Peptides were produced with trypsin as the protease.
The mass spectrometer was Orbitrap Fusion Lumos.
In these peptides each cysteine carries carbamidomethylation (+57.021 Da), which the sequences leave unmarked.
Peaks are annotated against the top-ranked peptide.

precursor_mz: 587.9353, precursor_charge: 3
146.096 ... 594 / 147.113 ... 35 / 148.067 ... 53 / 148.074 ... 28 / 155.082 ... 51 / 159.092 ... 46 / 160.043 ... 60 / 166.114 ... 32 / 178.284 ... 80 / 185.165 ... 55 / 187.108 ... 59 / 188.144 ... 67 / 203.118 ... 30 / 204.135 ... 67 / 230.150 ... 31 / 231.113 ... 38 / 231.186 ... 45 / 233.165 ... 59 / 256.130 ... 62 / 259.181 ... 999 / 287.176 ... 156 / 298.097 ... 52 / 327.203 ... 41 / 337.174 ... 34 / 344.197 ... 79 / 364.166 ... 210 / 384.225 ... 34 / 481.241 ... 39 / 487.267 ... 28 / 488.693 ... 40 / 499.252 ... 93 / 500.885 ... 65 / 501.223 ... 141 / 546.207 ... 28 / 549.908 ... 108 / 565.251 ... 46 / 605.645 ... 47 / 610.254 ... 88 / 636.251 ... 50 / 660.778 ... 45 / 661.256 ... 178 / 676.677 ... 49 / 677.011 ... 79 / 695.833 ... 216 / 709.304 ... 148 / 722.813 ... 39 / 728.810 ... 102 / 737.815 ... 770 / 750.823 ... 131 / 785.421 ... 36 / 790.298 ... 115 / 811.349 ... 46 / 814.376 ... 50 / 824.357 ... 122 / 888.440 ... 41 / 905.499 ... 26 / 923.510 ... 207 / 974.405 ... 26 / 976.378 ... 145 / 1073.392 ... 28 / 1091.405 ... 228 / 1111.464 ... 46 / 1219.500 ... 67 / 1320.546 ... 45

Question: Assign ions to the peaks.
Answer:
147.113: y1
204.135: y2
364.166: y3
501.223: y4
661.256: y5
790.298: y6
976.378: y7
488.693: y7++
1091.405: y8
546.207: y8++
1219.500: y9
610.254: y9++
722.813: y11++
187.108: y2-NH3
1073.392: y8-H2O
233.165: a2
159.092: imm. W

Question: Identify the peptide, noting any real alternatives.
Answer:
1. IFGPQKDWECHCGK (prob. 99%)